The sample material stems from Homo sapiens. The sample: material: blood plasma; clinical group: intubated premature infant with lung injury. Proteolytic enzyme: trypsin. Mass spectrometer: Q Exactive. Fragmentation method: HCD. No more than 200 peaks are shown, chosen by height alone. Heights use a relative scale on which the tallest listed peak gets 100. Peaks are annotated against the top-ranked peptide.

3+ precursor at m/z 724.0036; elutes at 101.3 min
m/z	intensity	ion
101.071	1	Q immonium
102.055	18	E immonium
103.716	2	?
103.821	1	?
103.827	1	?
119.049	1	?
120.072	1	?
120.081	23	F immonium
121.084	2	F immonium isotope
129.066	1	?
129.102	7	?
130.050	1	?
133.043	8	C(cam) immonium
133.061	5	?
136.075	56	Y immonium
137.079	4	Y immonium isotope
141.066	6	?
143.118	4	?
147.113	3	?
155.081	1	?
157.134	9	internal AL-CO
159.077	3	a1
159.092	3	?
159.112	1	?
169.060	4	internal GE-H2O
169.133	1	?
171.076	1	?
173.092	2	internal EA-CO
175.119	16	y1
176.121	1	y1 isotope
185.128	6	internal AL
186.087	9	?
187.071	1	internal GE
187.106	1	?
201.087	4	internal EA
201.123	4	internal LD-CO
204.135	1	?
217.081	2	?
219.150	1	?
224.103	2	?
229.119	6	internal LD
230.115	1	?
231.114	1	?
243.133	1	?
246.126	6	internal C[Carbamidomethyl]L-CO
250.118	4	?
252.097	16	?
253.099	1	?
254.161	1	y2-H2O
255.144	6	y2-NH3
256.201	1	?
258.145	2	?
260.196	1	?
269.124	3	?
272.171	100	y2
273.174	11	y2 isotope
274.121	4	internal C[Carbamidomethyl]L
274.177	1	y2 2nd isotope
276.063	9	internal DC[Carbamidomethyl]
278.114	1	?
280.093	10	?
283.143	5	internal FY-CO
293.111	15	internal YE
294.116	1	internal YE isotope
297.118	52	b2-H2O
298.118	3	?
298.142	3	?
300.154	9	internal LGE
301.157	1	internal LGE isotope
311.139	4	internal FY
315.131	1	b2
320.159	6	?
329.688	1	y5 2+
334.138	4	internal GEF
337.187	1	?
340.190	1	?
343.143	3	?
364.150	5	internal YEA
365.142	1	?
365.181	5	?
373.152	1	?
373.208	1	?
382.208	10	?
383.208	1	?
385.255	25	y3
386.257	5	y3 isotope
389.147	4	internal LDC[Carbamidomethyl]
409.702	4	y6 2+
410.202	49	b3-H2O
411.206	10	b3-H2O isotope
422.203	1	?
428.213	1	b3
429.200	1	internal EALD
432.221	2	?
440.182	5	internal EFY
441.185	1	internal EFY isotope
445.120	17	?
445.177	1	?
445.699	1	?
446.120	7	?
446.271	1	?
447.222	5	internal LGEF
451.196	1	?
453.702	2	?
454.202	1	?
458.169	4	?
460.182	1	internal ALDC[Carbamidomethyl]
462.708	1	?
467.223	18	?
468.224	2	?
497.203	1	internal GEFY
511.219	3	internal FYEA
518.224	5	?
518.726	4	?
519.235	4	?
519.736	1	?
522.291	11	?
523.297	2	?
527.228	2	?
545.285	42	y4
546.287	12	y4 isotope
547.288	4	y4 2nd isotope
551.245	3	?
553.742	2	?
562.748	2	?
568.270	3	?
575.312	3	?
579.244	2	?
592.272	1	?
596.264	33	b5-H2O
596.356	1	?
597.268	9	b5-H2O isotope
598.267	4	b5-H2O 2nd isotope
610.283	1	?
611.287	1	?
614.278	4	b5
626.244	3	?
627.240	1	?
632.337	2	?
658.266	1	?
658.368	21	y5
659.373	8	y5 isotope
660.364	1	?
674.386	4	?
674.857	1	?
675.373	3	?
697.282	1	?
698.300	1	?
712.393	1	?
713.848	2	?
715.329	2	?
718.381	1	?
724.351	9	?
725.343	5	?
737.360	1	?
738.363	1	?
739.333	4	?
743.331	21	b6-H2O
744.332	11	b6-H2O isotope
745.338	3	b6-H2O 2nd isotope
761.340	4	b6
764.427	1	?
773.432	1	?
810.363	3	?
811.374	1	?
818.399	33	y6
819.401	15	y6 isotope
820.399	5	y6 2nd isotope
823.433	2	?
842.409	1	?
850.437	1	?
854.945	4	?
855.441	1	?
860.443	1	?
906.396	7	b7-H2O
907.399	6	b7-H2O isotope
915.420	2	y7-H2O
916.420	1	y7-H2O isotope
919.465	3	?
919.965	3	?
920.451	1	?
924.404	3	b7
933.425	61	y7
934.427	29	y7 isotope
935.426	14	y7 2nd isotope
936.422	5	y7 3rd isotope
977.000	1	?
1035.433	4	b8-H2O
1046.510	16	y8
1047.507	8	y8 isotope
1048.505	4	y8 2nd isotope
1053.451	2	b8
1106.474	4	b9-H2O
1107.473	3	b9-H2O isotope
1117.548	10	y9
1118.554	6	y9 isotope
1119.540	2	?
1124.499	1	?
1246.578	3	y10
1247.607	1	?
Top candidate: E[Carbamidomethyl]QLGEFYEALDC[Carbamidomethyl]LC[Carbamidomethyl]IPR, fair, 65%; else [Carbamidomethyl]-EQLGEFYEALDC[Carbamidomethyl]LC[Carbamidomethyl]IPR, speculative, 5%